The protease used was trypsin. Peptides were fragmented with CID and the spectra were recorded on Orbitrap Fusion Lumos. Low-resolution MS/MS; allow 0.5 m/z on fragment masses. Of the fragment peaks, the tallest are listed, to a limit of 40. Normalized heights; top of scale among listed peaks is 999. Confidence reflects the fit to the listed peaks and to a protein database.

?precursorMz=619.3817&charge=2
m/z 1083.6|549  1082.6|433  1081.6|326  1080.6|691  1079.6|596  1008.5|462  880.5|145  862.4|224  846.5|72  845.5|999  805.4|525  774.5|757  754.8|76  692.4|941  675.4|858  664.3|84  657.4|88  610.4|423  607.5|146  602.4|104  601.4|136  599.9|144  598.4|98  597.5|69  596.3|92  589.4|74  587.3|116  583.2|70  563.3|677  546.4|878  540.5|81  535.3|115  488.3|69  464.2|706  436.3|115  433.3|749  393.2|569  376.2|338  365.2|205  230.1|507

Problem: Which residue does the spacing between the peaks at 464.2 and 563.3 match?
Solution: The separation is 99.1, consistent with valine (V) at residue mass 99.1.

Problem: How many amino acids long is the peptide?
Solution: Peptide length = 7 residues.

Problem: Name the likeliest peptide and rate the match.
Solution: (+229.16)-YAVELGK(+229.16)
Chance of being right: 99%

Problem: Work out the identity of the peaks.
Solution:
- y1, 376.2
- y2, 433.3
- y3, 546.4
- y4, 675.4
- y5, 774.5
- y6, 845.5
- b1, 393.2
- b2, 464.2
- b3, 563.3
- b4, 692.4
- b5, 805.4
- b6, 862.4
- y4-H2O, 657.4
- a1, 365.2
- a2, 436.3
- a3, 535.3
- precursor-H2O++, 610.4
- y6 isotope, 846.5

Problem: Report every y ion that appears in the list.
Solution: y1, y2, y3, y4, y5 and y6.

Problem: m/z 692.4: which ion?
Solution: m/z 692.4 is labelled b4, which refers to the first 4 residues (YAVE), charge 1+.